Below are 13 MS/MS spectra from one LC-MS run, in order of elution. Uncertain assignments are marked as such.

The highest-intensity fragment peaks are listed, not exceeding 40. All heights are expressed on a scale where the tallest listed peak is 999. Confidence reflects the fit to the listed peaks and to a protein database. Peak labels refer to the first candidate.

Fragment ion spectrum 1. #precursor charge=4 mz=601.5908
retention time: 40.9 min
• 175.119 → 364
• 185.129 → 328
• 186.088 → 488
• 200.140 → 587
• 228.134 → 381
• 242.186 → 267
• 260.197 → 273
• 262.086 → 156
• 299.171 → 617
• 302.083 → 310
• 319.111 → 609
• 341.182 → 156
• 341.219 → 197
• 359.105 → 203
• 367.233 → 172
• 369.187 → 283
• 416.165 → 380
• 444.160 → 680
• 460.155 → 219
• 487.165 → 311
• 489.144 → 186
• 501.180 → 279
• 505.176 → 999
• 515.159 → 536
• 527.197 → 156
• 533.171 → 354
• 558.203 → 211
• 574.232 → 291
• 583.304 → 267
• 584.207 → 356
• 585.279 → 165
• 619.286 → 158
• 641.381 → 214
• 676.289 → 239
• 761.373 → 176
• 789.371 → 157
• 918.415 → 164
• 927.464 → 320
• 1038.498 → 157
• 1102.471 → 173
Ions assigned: 299.17 b(3) | 185.13 b(2) | 927.46 y(8) | 260.20 y(2) | 242.19 y(2)-H2O | 641.38 y(5) | 367.23 b(7)-NH3^2+ | 1038.50 y(9)-NH3
Shortlist: {"IANLLKPDKEIIQNGDHMIIK": "90%"}
Molecular formula: C107H183N29O31S
Explained intensity: 19%
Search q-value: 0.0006

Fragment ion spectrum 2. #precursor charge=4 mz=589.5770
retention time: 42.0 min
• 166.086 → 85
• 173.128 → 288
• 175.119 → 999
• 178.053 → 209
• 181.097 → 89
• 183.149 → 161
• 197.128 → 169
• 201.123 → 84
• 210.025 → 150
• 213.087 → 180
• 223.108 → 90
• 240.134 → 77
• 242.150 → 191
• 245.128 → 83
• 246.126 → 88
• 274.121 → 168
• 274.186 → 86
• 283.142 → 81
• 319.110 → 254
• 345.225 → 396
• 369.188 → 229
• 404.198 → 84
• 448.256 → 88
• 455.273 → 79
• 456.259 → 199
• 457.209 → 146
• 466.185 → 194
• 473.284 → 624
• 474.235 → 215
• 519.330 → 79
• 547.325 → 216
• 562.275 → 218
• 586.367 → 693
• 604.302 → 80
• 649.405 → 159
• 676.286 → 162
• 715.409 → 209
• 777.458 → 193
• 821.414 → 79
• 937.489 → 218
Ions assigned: 175.12 y(1) | 586.37 y(5) | 473.28 y(4) | 345.23 y(3) | 547.33 b(5) | 715.41 y(6) | 456.26 y(4)-NH3 | 242.15 internal-LQ | 448.26 b(4) | 274.19 y(2) | 283.14 internal-PNA | 455.27 y(4)-H2O | 519.33 a(5)
Shortlist: {"KYGVVLDEIRPNANAELQAVR": "90%"}
Molecular formula: C103H171N31O32
Explained intensity: 49%
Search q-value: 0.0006
From protein: Coatomer subunit epsilon (cope.L, A0A1L8HXP4)
Location: 56-76

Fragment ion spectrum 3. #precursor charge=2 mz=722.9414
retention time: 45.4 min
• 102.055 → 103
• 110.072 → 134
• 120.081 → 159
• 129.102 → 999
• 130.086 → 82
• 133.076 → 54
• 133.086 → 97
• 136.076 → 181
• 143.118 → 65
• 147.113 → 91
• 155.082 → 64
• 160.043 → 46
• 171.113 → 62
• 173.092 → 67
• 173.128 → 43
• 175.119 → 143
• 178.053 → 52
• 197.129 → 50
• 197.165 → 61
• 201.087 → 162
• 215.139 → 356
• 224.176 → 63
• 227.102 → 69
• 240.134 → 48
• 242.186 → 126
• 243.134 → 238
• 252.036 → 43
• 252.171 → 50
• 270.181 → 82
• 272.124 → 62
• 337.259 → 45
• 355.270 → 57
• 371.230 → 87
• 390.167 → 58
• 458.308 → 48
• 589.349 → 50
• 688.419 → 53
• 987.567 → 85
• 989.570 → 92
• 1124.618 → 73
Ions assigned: 129.10 y(1)-H2O | 136.08 imm. Y | 242.19 b(2) | 102.06 imm. E | 989.57 y(8) | 147.11 y(1) | 130.09 y(1)-NH3 | 224.18 b(2)-H2O | 355.27 b(3) | 337.26 b(3)-H2O
Shortlist: {"LKLTPEYLQLVK": "90%"}
Molecular formula: C69H117N15O18
Explained intensity: 41%
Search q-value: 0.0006

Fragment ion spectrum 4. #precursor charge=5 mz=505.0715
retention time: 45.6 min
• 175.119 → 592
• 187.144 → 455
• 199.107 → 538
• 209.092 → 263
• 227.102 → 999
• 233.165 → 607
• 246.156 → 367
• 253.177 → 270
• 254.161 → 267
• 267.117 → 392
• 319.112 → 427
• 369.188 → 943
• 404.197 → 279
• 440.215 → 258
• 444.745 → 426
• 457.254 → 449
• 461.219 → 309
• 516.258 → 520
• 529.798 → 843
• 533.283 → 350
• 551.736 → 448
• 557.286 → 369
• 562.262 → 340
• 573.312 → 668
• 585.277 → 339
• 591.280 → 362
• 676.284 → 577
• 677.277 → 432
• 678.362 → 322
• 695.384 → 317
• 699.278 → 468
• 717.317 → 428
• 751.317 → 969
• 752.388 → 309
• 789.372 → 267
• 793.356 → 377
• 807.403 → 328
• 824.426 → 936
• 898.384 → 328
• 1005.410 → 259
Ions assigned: 824.43 b(7) | 529.80 y(9)^2+ | 573.31 y(10)^2+ | 175.12 y(1) | 457.25 y(4) | 444.75 y(7)^2+ | 807.40 b(7)-NH3 | 678.36 b(6)-NH3 | 695.38 b(6) | 440.22 internal-PEVN
Shortlist: {"QLREPAEPEVNLSGLFQRPQGR": "90%"}
Molecular formula: C109H177N35O34
Explained intensity: 28%
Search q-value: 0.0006

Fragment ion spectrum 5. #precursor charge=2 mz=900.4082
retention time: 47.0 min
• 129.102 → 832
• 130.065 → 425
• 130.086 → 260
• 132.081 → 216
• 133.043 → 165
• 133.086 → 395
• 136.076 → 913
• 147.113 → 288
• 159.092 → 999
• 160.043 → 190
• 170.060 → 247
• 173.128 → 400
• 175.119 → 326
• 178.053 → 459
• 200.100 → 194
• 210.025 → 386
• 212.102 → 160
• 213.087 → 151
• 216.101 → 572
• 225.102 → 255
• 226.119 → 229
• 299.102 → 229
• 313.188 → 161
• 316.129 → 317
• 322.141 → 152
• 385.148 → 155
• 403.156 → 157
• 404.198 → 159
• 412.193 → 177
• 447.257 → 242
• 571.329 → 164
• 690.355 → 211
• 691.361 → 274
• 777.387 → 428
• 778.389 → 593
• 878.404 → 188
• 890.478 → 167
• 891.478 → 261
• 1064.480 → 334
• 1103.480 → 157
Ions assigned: 159.09 imm. W | 136.08 imm. Y | 129.10 y(1)-H2O | 1064.48 y(8) | 316.13 b(2) | 147.11 y(1) | 130.09 y(1)-NH3 | 878.40 y(7) | 133.04 imm. C(cam) | 403.16 b(3) | 385.15 b(3)-H2O | 322.14 internal-SAY
Shortlist: {"WESAYVWC[Carbamidomethyl]VQETNK": "90%"}
Molecular formula: C81H114N20O25S
Explained intensity: 38%
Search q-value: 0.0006

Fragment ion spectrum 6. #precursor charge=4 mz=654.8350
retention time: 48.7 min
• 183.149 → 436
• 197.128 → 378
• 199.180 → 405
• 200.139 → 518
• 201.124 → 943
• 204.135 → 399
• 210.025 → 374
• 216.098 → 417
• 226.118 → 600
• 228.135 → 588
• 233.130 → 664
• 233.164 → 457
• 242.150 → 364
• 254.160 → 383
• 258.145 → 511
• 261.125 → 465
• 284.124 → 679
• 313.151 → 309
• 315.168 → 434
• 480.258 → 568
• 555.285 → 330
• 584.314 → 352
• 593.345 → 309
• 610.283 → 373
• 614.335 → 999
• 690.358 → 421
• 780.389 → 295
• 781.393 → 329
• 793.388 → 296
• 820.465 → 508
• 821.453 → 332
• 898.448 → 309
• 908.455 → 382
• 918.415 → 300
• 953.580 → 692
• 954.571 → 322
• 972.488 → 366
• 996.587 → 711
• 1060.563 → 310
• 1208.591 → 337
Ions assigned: 201.12 b(2) | 315.17 y(3)-H2O | 204.14 y(2) | 610.28 y(5) | 1208.59 y(11) | 780.39 y(7)
Shortlist: {"TVSLGASAKDELHVVEAEGINYEGK": "60%"}

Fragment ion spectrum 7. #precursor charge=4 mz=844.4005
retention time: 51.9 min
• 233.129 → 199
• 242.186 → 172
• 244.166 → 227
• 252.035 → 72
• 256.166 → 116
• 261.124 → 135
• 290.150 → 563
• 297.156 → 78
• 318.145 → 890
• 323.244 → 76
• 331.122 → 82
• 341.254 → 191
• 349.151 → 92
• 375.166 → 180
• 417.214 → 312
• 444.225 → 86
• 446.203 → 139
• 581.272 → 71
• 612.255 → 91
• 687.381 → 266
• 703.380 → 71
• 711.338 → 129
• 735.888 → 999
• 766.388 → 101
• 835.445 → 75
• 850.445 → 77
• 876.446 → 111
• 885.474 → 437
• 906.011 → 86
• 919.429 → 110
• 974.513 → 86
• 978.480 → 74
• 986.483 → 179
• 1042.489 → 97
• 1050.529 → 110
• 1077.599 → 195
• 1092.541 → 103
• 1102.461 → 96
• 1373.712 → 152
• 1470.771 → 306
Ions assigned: 318.15 b(3) | 290.15 a(3) | 417.21 b(4) | 687.38 y(6) | 244.17 y(2) | 1077.60 y(9) | 375.17 internal-PYN | 986.48 y(18)^2+ | 446.20 internal-PYNA | 876.45 y(16)^2+ | 349.15 internal-YNA | 444.23 internal-PQAF | 297.16 internal-PQA
Shortlist: {"[Acetyl]-AGFVYSPYNAYQGYGGNFGQNPHRPQAFPK": "90%"}
Molecular formula: C157H212N42O43
Explained intensity: 43%
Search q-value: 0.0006
From protein: Zygote arrest protein 2.S (zar2.S, C0SPG1)
Location: 2-31

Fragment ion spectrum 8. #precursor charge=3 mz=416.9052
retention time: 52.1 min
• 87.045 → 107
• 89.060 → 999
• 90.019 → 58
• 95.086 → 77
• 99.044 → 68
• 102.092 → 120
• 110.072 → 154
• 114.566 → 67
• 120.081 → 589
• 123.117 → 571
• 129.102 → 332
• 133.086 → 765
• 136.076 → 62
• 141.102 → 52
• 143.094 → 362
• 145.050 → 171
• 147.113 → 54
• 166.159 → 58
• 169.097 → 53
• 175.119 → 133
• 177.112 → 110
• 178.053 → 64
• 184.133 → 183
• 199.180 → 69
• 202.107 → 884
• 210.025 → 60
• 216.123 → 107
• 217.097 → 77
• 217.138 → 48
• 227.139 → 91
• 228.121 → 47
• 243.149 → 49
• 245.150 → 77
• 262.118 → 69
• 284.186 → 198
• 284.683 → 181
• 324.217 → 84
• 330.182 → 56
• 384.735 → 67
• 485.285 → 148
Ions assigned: 120.08 imm. F | 129.10 y(1)-H2O | 199.18 a(2) | 147.11 y(1)
Shortlist: {"ILSSLPALC[Carbamidomethyl]FK": "60%"}

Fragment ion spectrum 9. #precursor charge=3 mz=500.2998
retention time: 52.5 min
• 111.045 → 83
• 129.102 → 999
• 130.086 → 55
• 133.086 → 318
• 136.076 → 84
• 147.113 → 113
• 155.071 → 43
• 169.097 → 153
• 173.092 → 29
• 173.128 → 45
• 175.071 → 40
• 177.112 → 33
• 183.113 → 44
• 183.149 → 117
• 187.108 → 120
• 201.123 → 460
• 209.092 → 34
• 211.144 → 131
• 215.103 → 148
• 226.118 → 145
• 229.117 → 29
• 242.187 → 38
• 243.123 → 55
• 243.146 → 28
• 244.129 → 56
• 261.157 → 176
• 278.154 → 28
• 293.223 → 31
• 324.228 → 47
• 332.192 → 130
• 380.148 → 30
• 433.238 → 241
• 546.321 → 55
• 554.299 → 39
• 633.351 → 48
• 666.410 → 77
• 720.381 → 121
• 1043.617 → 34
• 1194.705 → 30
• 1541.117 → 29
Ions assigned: 129.10 y(1)-H2O | 433.24 y(4) | 261.16 y(2) | 215.10 b(2) | 332.19 y(3) | 720.38 y(7) | 187.11 a(2) | 147.11 y(1) | 666.41 b(6) | 244.13 y(2)-NH3 | 130.09 y(1)-NH3 | 546.32 y(5) | 633.35 y(6) | 324.23 internal-PLL | 1043.62 y(10) | 243.15 y(2)-H2O
Shortlist: {"VDLKPLLSSLTANK": "99%"}
Molecular formula: C67H119N17O21
Explained intensity: 54%
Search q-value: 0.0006

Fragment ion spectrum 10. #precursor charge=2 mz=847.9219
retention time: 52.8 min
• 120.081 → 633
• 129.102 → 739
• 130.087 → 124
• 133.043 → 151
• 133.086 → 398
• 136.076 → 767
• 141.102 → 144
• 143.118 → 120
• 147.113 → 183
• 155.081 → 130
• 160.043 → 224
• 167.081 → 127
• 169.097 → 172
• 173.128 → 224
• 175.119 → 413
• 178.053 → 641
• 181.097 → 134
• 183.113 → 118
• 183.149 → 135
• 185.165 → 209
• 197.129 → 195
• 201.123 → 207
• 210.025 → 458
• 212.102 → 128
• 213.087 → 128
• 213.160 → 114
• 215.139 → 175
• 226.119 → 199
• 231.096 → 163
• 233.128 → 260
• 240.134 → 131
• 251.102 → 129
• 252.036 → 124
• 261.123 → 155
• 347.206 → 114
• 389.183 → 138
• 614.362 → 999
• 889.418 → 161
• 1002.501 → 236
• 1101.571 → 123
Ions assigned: 614.36 y(6) | 136.08 imm. Y | 175.12 y(1) | 1002.50 y(9) | 889.42 y(8) | 133.04 imm. C(cam) | 251.10 b(2) | 1101.57 y(10) | 347.21 y(3)
Shortlist: {"YSLTEVLC[Carbamidomethyl]DPAVTAR": "99%"}
Molecular formula: C73H119N19O25S
Explained intensity: 31%
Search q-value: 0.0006

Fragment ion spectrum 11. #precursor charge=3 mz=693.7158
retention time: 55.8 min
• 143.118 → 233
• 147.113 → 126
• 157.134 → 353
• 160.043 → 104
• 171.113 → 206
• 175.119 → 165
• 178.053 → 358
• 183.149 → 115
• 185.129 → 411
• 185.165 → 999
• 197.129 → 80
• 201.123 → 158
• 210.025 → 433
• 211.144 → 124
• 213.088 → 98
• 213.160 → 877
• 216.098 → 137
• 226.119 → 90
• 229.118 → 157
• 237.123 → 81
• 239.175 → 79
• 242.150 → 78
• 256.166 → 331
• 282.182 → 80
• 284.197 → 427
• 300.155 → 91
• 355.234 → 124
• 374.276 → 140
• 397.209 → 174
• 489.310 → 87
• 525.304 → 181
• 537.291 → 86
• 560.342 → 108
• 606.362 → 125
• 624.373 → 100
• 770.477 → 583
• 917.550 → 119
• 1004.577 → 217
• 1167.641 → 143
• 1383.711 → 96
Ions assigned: 185.17 a(2) | 213.16 b(2) | 770.48 y(7) | 284.20 b(3) | 185.13 internal-LA | 157.13 internal-LA-CO | 256.17 internal-AIA | 143.12 internal-AV-CO | 1004.58 y(9) | 171.11 internal-AV | 525.30 internal-PLADK | 397.21 internal-PLAD | 201.12 internal-VE-CO | 229.12 internal-VE | 1167.64 y(10) | 374.28 y(3) | 147.11 y(1) | 211.14 internal-PL | 355.23 internal-AIAV | 917.55 y(8) | 183.15 internal-PL-CO | 560.34 y(5) | 624.37 internal-PLADKV | 1383.71 y(12) | 300.16 internal-AVE | 282.18 internal-PLA
Shortlist: {"VLAIAVETDYSFPLADKVK": "99%"}
Molecular formula: C97H155N21O29
Explained intensity: 77%
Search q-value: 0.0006

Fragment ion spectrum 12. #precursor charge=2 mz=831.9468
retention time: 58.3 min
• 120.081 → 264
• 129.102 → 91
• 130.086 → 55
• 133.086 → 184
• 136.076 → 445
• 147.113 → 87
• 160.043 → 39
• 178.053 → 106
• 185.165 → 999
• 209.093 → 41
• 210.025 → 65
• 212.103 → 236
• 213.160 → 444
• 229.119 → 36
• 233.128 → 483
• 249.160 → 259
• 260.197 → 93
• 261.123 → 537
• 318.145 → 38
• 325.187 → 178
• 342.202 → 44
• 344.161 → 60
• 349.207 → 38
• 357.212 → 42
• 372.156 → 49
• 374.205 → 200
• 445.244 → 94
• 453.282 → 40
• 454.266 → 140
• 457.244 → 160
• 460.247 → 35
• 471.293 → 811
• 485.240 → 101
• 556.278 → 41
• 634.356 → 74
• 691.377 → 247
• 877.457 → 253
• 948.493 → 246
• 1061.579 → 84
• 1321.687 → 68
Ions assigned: 185.17 a(2) | 471.29 y(4) | 261.12 internal-PY | 233.13 internal-PY-CO | 136.08 imm. Y | 213.16 b(2) | 877.46 y(7) | 691.38 y(6) | 948.49 y(8) | 212.10 internal-PN | 374.21 internal-PYI | 325.19 internal-PNL | 454.27 y(4)-NH3 | 445.24 internal-PYIA | 260.20 y(2) | 129.10 y(1)-H2O | 147.11 y(1) | 1061.58 y(9) | 634.36 y(5) | 1321.69 y(11) | 130.09 y(1)-NH3 | 342.20 b(3) | 357.21 y(3)-NH3 | 453.28 y(4)-H2O | 318.15 internal-GYP | 229.12 internal-VE
Shortlist: {"LVEPYIAWGYPNLK": "99%"}
Molecular formula: C82H119N17O20
Explained intensity: 81%
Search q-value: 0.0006

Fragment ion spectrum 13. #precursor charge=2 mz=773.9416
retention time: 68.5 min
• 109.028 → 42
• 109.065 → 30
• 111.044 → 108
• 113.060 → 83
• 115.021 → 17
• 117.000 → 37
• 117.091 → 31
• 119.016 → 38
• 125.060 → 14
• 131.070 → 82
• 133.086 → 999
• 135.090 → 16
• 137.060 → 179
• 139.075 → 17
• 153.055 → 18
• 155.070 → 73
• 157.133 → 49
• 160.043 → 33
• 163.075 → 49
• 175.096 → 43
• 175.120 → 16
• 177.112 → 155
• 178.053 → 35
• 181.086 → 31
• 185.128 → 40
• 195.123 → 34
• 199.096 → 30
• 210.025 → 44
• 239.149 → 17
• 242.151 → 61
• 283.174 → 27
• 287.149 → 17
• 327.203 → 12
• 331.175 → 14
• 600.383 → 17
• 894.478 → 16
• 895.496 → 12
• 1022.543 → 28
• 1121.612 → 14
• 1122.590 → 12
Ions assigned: 157.13 a(2) | 185.13 b(2) | 1022.54 y(8) | 600.38 y(5) | 894.48 y(7) | 175.12 y(1) | 1121.61 y(9)
Shortlist: {"AILQVQYMLQALR": "90%"}
Molecular formula: C70H119N19O18S
Explained intensity: 7%
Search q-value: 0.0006

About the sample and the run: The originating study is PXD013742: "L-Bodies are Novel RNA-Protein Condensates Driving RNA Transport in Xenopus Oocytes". Taxon: Xenopus laevis. Formaldehyde cross-linked oocyte lysate, Sephacryl S400 size-exclusion, immunoprecipitation of void fractions, tryptic digestion, C18 Sep-Pak desalting; 90 min reversed-phase C18 gradient on Agilent 1200 HPLC with Q Exactive Plus. Sample details: material: oocyte lysate, cross-linked, size-exclusion void-volume fractions; time: stage II oocyte. Digestion protease: trypsin.